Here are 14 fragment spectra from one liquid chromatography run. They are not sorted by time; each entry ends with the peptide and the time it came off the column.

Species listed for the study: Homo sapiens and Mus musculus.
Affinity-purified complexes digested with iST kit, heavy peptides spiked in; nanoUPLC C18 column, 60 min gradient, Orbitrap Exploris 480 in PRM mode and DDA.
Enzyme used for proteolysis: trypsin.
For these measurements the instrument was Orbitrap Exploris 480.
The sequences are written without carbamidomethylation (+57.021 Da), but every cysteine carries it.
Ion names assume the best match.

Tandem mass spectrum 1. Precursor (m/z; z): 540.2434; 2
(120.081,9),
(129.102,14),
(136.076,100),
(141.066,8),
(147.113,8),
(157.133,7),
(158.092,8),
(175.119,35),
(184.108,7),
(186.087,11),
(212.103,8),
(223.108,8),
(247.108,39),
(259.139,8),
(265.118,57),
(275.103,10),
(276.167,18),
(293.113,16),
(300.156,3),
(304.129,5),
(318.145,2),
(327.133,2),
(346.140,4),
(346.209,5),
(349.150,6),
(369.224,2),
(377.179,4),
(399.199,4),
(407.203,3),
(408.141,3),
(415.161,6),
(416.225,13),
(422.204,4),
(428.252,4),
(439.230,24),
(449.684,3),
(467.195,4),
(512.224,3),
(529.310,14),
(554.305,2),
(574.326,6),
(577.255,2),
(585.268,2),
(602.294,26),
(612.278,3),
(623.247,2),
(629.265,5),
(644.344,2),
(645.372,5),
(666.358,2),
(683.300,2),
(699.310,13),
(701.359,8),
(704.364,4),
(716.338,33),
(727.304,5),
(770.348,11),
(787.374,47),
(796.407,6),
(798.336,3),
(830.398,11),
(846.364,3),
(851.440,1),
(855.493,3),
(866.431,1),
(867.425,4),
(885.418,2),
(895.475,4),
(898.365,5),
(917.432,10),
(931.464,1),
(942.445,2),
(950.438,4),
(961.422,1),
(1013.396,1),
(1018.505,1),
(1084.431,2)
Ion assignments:
immonium Y 136.076
y1-NH3 158.092
y1 175.119
internal AN 186.087
y2-NH3 259.139
a2 265.118
b2-H2O 275.103
y2 276.167
b2 293.113
internal YY 327.133
b3-H2O 346.140
internal YAN 349.150
y3-NH3 422.204
y3 439.230
y4-NH3 585.268
y4 602.294
b5-H2O 623.247
y5-NH3 699.310
y5 716.338
y6-NH3 770.348
y6 787.374
y7 950.438
Leading candidate: EYANYYTR (confidence 99%)
Eluted at 40.9 min

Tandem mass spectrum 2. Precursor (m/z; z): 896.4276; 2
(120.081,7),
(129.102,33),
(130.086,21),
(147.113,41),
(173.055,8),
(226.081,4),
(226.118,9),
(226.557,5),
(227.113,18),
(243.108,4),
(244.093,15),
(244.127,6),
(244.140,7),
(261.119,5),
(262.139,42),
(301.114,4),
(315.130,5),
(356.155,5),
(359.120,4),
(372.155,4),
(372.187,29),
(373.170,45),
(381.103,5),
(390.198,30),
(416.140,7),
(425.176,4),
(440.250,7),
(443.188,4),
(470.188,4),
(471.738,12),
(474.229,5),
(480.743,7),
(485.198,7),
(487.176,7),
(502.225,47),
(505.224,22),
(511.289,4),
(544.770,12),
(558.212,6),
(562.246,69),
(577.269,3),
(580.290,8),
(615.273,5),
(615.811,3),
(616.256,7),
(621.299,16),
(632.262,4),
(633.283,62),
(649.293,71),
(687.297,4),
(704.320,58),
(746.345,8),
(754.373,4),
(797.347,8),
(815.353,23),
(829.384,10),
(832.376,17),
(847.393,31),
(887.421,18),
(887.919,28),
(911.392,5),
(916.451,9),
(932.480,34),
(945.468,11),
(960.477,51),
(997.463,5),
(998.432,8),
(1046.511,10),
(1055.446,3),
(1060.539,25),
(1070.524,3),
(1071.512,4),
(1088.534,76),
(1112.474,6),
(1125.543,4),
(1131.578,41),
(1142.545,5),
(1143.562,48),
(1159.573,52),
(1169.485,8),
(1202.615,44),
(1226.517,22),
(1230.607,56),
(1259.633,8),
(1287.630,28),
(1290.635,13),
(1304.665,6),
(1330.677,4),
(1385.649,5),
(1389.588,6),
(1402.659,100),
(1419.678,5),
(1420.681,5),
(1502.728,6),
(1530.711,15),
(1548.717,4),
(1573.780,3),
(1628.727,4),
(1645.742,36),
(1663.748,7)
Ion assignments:
immonium F 120.081
y1-H2O 129.102
y1-NH3 130.086
y1 147.113
internal GD 173.055
b2-NH3 227.113
internal DQ 244.093
y2-H2O 244.127
b2 244.140
y2 262.139
internal GDQ 301.114
internal AAGD 315.130
b3-NH3 356.155
internal DQD 359.120
y3-H2O 372.187
y3-NH3 373.170
y3 390.198
internal GDQD 416.140
internal PTLQ 440.250
b8-H2O²⁺ 471.738
a4 474.229
b8²⁺ 480.743
b4-NH3 485.198
b4 502.225
y4 505.224
internal PTLQA 511.289
b9²⁺ 544.770
y5 562.246
b10²⁺ 580.290
y6-H2O 615.273
b11²⁺ 615.811
y6-NH3 616.256
a5 621.299
b5-NH3 632.262
y6 633.283
b5 649.293
y7-NH3 687.297
y7 704.320
b6 746.345
y8-NH3 815.353
b7-H2O 829.384
y8 832.376
b7 847.393
precursor-H2O²⁺ 887.421
precursor-NH3²⁺ 887.919
a8 932.480
y9 945.468
b8 960.477
y10 1046.511
a9 1060.539
b9-H2O 1070.524
b9-NH3 1071.512
b9 1088.534
y11-H2O 1125.543
a10 1131.578
b10-NH3 1142.545
y11 1143.562
b10 1159.573
a11 1202.615
b11 1230.607
a12 1259.633
b12 1287.630
y12 1290.635
b13 1402.659
y13 1419.678
y13 iso1 1420.681
a14 1502.728
b14 1530.711
y14 1548.717
b15-NH3 1628.727
b15 1645.742
Leading candidate: SREEFPTLQAAGDQDK (confidence 99%)
Eluted at 58.9 min

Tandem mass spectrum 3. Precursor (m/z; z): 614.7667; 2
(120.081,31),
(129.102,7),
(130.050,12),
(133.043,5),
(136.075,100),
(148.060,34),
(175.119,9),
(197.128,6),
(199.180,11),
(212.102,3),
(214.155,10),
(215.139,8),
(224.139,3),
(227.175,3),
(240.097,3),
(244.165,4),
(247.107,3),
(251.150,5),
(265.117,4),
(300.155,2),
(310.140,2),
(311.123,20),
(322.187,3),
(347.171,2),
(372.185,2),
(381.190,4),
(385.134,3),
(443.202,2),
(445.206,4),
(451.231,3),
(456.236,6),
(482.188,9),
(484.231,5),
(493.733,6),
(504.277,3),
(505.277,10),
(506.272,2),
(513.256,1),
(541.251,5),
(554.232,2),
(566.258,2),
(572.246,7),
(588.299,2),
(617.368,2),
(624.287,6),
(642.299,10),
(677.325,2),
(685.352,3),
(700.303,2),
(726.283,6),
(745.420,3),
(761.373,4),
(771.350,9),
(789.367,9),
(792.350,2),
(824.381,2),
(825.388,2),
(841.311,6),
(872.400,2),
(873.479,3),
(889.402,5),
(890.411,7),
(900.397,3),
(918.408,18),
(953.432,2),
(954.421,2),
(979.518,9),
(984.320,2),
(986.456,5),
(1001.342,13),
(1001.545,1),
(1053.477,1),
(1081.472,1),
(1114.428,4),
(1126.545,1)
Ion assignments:
immonium F 120.081
y1-H2O 130.050
immonium Y 136.075
y1 148.060
y2 311.123
b3 347.171
internal HGTF 443.202
a4 456.236
b4 484.231
a5 513.256
b5 541.251
b6-H2O 624.287
b6 642.299
a7 761.373
b7-H2O 771.350
b7 789.367
a8 890.411
b8-H2O 900.397
b8 918.408
a9 1053.477
b9 1081.472
Leading candidate: FAQHGTFEYE (confidence 99%)
Eluted at 55.6 min

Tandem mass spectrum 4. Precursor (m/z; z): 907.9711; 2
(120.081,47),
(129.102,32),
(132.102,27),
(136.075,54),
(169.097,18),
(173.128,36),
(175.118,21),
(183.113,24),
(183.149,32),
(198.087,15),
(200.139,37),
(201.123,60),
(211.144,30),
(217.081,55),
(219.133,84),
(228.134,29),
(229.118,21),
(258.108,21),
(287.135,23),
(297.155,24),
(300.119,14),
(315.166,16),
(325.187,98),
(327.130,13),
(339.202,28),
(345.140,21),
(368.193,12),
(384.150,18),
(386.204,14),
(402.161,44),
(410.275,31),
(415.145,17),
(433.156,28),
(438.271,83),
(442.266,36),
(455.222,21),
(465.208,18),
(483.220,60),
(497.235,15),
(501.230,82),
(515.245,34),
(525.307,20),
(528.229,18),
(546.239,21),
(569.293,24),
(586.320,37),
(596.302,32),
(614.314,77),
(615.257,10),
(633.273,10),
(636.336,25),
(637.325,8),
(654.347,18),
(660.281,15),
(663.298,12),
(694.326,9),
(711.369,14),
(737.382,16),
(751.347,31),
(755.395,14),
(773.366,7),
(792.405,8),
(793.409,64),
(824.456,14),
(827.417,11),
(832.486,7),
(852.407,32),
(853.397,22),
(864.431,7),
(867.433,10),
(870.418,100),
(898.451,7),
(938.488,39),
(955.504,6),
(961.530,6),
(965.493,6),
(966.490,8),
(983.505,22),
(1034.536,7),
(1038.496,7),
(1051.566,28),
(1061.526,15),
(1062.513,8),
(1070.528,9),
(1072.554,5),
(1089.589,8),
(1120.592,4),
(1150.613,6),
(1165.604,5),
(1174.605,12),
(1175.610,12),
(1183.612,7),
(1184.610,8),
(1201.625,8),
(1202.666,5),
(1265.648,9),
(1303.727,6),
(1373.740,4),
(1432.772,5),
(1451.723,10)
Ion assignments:
a2 129.102
y1 132.102
y2-H2O 201.123
y2 219.133
internal AAD 258.108
internal GSAA 287.135
b4-H2O 297.155
b4 315.166
internal PIN 325.187
internal SAAD 345.140
b5-H2O 368.193
b5 386.204
internal SETD 433.156
internal IPIN 438.271
b6-H2O 483.220
b6 501.230
a7 586.320
b7-H2O 596.302
b7 614.314
internal PINISE 654.347
b8 711.369
b9 824.456
b10 938.488
b11-NH3 1034.536
b11 1051.566
b12-H2O 1120.592
y11-H2O 1183.612
y11-NH3 1184.610
y11 1201.625
Leading candidate: VGSAADIPINISETDLSL (confidence 99%)
Eluted at 98.1 min

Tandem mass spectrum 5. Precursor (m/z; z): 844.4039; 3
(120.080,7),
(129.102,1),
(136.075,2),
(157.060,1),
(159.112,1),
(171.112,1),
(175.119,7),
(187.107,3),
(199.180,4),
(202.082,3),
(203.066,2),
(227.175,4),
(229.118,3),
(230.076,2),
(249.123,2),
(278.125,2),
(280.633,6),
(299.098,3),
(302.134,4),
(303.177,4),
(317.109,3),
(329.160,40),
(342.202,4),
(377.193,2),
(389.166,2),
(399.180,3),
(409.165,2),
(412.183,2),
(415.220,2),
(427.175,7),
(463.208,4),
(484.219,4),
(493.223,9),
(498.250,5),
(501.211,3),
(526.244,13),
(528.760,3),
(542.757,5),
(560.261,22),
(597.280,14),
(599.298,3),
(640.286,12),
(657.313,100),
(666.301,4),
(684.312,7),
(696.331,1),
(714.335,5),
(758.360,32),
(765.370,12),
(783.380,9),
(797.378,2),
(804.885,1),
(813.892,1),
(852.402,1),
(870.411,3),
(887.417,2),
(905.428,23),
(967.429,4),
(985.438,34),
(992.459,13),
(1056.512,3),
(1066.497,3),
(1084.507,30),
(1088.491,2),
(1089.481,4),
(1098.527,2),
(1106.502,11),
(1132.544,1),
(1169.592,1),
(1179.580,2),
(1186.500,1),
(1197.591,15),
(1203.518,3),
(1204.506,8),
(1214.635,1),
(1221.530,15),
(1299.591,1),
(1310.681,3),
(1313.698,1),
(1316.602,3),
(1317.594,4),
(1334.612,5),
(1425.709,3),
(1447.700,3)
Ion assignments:
immonium F 120.080
internal SV-CO 159.112
internal VA 171.112
y1 175.119
internal SV 187.107
internal LL-CO 199.180
internal NS 202.082
internal SD 203.066
internal LL 227.175
internal LD 229.118
internal DN 230.076
internal FT 249.123
y4²⁺ 280.633
internal DNS-H2O 299.098
internal VSD 302.134
y2 303.177
internal DNS 317.109
y5²⁺ 329.160
internal LLD 342.202
internal SVSD 389.166
a4 399.180
b4-H2O 409.165
internal SDVL 415.220
b4 427.175
y3 463.208
b10-H2O²⁺ 484.219
b10²⁺ 493.223
a5 498.250
b5 526.244
b11²⁺ 542.757
y4 560.261
b6 597.280
b12²⁺ 599.298
y5-NH3 640.286
y5 657.313
b7-H2O 666.301
b7 684.312
y6 758.360
b8-H2O 765.370
b8 783.380
b16-H2O²⁺ 804.885
b16²⁺ 813.892
b9-H2O 852.402
b9 870.411
y7 905.428
b10-H2O 967.429
b10 985.438
y8 992.459
a11 1056.512
b11-H2O 1066.497
b11 1084.507
y9-H2O 1088.491
y9-NH3 1089.481
y9 1106.502
a12 1169.592
b12-H2O 1179.580
b12 1197.591
y10-H2O 1203.518
y10-NH3 1204.506
y10 1221.530
b13 1310.681
y11-H2O 1316.602
y11-NH3 1317.594
y11 1334.612
b14 1425.709
y12 1447.700
Leading candidate: GMTHVASVSDVLLDNSFTPPCQR (confidence 99%)
Eluted at 93.4 min

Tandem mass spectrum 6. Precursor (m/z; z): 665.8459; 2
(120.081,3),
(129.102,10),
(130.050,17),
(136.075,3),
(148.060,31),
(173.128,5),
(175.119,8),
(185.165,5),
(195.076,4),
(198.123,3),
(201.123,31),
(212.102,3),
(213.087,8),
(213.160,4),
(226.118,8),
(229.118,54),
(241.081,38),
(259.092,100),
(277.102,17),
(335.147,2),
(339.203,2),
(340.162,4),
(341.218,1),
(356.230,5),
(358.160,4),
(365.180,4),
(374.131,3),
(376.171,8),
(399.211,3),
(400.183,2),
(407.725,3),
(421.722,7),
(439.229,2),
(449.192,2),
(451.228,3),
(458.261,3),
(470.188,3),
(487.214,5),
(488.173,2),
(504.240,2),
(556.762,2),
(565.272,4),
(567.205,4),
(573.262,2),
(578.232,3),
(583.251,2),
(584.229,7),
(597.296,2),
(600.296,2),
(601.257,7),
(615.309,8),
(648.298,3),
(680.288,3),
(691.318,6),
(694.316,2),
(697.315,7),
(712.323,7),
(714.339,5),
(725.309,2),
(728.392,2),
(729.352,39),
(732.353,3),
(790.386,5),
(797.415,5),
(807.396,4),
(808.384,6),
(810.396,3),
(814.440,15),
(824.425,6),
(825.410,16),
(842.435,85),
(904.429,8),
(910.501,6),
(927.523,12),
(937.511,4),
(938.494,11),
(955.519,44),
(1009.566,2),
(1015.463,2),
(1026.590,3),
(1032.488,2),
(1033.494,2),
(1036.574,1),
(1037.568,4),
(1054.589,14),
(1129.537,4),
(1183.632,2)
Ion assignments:
y1-H2O 130.050
y1 148.060
internal IV-CO 185.165
internal VE-CO 201.123
internal IV 213.160
internal VE 229.118
y2-H2O 259.092
y2 277.102
b3-NH3 339.203
internal NLI 341.218
b3 356.230
y3-H2O 358.160
b7²⁺ 365.180
internal NSGD 374.131
y3 376.171
internal GDNL 400.183
b8²⁺ 421.722
b6-H2O 597.296
b6 615.309
b7-NH3 712.323
b7 729.352
a8 814.440
b8-H2O 824.425
b8-NH3 825.410
b8 842.435
a9 927.523
b9-H2O 937.511
b9-NH3 938.494
b9 955.519
a10 1026.590
b10-H2O 1036.574
b10-NH3 1037.568
b10 1054.589
b11 1183.632
Leading candidate: KLNSGDNLIVEE (confidence 99%)
Eluted at 61.5 min

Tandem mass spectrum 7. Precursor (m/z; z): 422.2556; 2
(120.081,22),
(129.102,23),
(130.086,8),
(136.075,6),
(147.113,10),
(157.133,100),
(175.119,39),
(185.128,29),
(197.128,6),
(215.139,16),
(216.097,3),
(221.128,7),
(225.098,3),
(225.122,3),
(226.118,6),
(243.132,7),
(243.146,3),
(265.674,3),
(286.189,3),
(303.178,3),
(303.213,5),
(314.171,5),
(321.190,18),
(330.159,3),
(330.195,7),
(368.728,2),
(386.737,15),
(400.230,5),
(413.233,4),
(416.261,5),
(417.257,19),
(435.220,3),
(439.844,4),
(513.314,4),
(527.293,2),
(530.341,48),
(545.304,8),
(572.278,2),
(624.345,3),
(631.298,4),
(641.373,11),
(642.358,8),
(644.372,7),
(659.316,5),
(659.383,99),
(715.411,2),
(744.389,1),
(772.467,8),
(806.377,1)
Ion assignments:
a2 157.133
y1 175.119
b2 185.128
internal LE-CO 215.139
internal LE-H2O 225.122
internal LE 243.132
internal NK 243.146
y4²⁺ 265.674
y2-NH3 286.189
y2 303.213
b3 314.171
y5-H2O²⁺ 321.190
y5²⁺ 330.195
y6²⁺ 386.737
y3-NH3 400.230
y3 417.257
y4-NH3 513.314
y4 530.341
y5-H2O 641.373
y5-NH3 642.358
y5 659.383
y6 772.467
Leading candidate: ALELNKR (confidence 99%)
Eluted at 32.2 min

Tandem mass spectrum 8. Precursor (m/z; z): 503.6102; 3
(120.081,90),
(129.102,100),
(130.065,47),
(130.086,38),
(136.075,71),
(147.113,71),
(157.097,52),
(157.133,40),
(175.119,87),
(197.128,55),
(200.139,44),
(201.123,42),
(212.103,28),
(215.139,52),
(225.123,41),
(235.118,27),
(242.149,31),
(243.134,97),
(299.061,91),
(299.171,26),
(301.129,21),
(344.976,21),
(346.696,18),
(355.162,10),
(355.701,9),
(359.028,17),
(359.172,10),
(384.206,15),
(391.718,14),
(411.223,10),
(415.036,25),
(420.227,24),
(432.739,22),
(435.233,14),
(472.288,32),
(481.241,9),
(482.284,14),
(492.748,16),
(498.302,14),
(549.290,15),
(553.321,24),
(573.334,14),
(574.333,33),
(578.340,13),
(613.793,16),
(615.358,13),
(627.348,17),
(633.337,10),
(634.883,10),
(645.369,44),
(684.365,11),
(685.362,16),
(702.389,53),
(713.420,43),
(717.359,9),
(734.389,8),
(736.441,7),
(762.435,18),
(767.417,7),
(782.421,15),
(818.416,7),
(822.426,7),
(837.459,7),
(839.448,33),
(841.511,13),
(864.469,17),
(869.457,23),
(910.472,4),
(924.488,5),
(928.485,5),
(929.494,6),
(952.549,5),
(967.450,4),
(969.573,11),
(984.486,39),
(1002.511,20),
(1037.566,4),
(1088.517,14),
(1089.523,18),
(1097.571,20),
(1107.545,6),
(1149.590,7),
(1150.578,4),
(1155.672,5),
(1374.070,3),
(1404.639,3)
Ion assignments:
a2 157.133
y1 175.119
b3 299.171
y7²⁺ 391.718
b8²⁺ 432.739
y8²⁺ 435.233
y9²⁺ 492.748
y10²⁺ 549.290
y5 574.333
y6 645.369
y7 782.421
b8 864.469
y8 869.457
y9-NH3 967.450
y9 984.486
y10 1097.571
Leading candidate: IANILDSHAATLNR (confidence 99%)
Eluted at 66.7 min

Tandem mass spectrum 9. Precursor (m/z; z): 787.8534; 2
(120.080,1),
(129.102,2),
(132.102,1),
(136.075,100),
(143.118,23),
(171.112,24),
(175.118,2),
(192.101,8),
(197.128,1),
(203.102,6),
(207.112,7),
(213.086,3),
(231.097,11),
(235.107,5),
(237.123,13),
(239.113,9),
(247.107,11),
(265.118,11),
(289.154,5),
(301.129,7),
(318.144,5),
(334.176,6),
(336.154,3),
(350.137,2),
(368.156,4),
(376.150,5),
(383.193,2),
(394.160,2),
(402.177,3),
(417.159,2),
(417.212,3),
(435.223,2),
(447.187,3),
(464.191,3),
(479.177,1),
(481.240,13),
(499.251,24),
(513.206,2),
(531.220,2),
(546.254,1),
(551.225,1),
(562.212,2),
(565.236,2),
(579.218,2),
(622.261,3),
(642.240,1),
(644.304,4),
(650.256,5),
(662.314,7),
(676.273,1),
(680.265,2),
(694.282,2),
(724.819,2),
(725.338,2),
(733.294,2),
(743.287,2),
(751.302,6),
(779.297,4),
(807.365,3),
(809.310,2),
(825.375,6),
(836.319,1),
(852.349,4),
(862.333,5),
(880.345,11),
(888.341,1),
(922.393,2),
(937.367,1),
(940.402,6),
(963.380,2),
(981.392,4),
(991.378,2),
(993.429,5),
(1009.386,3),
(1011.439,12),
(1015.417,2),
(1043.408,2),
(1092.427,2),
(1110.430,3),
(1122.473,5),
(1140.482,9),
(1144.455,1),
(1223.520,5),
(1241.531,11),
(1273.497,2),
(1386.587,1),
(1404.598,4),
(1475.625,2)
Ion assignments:
y1 132.102
immonium Y 136.075
a2 143.118
b2 171.112
internal TE-CO 203.102
internal AY-CO 207.112
internal TE-H2O 213.086
internal TE 231.097
internal AY 235.107
internal YT-CO 237.123
internal HT 239.113
internal YT-H2O 247.107
internal YT 265.118
internal YH 301.129
internal AYT-H2O 318.144
b3 334.176
internal AYT 336.154
internal ADY 350.137
internal HTE 368.156
internal YTE-H2O 376.150
internal YTE 394.160
internal YHT 402.177
internal TEAD 417.159
b4-H2O 417.212
b4 435.223
internal YYH 464.191
internal EADY 479.177
y4-H2O 481.240
y4 499.251
internal YHTE 531.220
b5-H2O 546.254
internal YYHT 565.236
internal DYYH 579.218
y5-H2O 644.304
y5 662.314
y6-H2O 807.365
y6 825.375
y7-H2O 922.393
y7 940.402
y8-H2O 993.429
y8 1011.439
y9-H2O 1122.473
y9 1140.482
y10-H2O 1223.520
y10 1241.531
y11-H2O 1386.587
y11 1404.598
y12 1475.625
Leading candidate: VAYTEADYYHTEL (confidence 99%)
Eluted at 73.6 min

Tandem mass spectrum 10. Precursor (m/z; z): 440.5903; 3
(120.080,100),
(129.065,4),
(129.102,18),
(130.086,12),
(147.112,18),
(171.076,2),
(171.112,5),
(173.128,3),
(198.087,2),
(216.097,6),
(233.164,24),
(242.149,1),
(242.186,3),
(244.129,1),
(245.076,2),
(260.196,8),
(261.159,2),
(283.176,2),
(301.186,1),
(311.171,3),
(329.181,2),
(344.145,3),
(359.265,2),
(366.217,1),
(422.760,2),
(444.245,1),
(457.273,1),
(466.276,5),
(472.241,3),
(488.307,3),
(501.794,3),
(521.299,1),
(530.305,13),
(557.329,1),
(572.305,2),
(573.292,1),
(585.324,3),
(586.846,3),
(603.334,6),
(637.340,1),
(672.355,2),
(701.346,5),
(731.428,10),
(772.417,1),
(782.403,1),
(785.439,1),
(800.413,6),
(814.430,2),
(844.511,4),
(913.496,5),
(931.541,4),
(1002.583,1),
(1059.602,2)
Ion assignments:
immonium F 120.080
internal GA 129.065
y1-H2O 129.102
y1-NH3 130.086
y1 147.112
internal LG 171.112
internal GAS-H2O 198.087
internal GAS 216.097
a2 233.164
internal LGA 242.149
y2-H2O 242.186
internal KD 244.129
internal DE 245.076
y2 260.196
b2 261.159
internal LGAS 329.181
internal DEV 344.145
y3 359.265
y6²⁺ 366.217
y7²⁺ 422.760
internal SLKD 444.245
y8-H2O²⁺ 457.273
y8²⁺ 466.276
internal KDEV 472.241
y4 488.307
y9²⁺ 501.794
y10-H2O²⁺ 521.299
y10²⁺ 530.305
y5-H2O 585.324
y11²⁺ 586.846
y5 603.334
y6 731.428
y7 844.511
y8 931.541
y9 1002.583
y10 1059.602
Leading candidate: FLGASLKDEVLK (confidence 99%)
Eluted at 78.9 min

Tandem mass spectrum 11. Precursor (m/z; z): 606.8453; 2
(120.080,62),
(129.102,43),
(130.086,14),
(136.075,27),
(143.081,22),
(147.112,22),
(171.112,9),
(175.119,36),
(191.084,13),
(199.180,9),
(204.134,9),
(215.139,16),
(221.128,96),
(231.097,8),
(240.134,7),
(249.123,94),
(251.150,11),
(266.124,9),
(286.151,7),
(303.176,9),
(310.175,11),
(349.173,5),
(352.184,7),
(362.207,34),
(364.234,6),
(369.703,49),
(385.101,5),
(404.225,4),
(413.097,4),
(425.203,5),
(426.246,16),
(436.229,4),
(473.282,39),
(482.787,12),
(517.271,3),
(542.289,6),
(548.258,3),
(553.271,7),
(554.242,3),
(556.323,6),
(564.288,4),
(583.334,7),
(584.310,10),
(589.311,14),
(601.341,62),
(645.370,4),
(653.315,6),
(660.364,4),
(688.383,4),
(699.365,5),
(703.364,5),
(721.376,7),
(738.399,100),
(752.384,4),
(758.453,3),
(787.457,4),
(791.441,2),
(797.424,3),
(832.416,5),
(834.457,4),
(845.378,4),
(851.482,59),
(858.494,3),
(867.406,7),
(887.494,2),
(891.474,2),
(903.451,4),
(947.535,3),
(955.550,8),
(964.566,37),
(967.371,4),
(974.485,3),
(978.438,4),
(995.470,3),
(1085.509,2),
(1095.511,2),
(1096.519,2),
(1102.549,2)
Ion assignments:
immonium F 120.080
internal GI 171.112
y1 175.119
a2 221.128
b2 249.123
internal LH 251.150
internal HQ 266.124
y2-NH3 286.151
y2 303.176
b3 362.207
internal LLH 364.234
y6²⁺ 369.703
y7²⁺ 426.246
internal LHQG 436.229
y4 473.282
y8²⁺ 482.787
y9²⁺ 556.323
y5-NH3 584.310
y5 601.341
y6-NH3 721.376
y6 738.399
b7 797.424
y7-NH3 834.457
y7 851.482
y8-NH3 947.535
y8 964.566
Leading candidate: TFLLHQGIQR (confidence 99%)
Eluted at 59.5 min

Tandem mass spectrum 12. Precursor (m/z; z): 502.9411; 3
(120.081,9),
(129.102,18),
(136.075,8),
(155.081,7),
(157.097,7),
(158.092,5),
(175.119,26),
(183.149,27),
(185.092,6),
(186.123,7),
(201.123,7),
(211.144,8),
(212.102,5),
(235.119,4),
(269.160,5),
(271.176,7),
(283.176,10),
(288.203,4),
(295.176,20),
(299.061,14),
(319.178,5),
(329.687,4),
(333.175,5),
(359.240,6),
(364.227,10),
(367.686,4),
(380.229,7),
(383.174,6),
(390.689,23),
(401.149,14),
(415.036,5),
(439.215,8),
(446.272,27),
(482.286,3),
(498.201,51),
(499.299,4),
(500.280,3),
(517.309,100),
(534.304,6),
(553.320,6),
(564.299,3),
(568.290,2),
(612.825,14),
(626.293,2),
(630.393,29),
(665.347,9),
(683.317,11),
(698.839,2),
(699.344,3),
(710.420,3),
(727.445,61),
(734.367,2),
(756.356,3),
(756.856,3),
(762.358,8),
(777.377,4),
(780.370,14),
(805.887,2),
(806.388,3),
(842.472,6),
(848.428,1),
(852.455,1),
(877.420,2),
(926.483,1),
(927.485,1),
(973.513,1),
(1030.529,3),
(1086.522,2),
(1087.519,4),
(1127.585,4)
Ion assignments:
b2 155.081
y1-NH3 158.092
y1 175.119
internal PI-CO 183.149
internal GK 186.123
internal PI 211.144
y2-NH3 271.176
b3 283.176
y2 288.203
b7²⁺ 333.175
y3 359.240
y7²⁺ 364.227
b4 380.229
internal PPGM 383.174
b8²⁺ 390.689
internal PGMD 401.149
b9²⁺ 439.215
y4 446.272
internal PPGMD 498.201
y5-H2O 499.299
y5-NH3 500.280
y5 517.309
b6 534.304
y11²⁺ 564.299
y12²⁺ 612.825
y6 630.393
b7 665.347
y7-NH3 710.420
y7 727.445
b8-H2O 762.358
b8 780.370
y8 842.472
b9 877.420
y9 973.513
y10 1030.529
y11 1127.585
Leading candidate: PGKPPGMDPIASALR (confidence 99%)
Eluted at 79.7 min

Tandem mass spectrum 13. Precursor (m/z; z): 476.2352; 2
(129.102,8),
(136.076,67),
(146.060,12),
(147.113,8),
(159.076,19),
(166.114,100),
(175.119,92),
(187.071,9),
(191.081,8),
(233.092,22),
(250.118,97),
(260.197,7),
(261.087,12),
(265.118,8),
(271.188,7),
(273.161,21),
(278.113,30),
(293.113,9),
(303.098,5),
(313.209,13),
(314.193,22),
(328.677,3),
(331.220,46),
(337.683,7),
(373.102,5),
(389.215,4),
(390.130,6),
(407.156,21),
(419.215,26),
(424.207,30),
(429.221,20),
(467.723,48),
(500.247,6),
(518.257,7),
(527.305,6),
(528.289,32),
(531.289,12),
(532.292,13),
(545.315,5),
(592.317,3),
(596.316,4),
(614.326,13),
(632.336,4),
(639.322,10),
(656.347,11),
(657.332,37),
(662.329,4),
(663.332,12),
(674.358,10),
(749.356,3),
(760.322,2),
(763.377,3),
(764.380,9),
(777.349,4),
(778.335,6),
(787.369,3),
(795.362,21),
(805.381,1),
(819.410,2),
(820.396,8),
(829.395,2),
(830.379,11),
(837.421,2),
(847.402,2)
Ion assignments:
immonium Y 136.076
y1 175.119
a2 250.118
b2-NH3 261.087
internal YE-CO 265.118
y4²⁺ 273.161
b2 278.113
internal YE 293.113
y2-H2O 313.209
y2-NH3 314.193
y5-H2O²⁺ 328.677
y2 331.220
y5²⁺ 337.683
b3-NH3 390.130
b3 407.156
y6²⁺ 419.215
y3-NH3 429.221
precursor-NH3²⁺ 467.723
internal EVDR 500.247
y4-H2O 527.305
y4-NH3 528.289
y4 545.315
y5-H2O 656.347
y5-NH3 657.332
y5 674.358
a6 749.356
b6-NH3 760.322
b6 777.349
y6-H2O 819.410
y6-NH3 820.396
y6 837.421
Leading candidate: NYEVDRR (confidence 98%)
Eluted at 30.3 min

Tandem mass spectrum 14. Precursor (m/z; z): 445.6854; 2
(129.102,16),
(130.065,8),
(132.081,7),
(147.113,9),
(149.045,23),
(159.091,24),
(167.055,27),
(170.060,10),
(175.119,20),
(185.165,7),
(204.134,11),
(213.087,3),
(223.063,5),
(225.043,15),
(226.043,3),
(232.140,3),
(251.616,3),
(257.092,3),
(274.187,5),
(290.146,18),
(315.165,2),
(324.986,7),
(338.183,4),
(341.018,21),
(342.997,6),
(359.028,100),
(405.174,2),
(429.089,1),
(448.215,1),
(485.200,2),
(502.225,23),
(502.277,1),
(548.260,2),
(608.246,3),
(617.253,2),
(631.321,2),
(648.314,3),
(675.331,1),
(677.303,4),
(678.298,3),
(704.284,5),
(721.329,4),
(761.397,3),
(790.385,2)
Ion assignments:
immonium W 159.091
y1 175.119
y4²⁺ 251.616
y2 290.146
y3 405.174
y4-NH3 485.200
y4 502.225
y5 617.253
y6 704.284
Leading candidate: WSDPDDR (confidence 99%)
Eluted at 29.9 min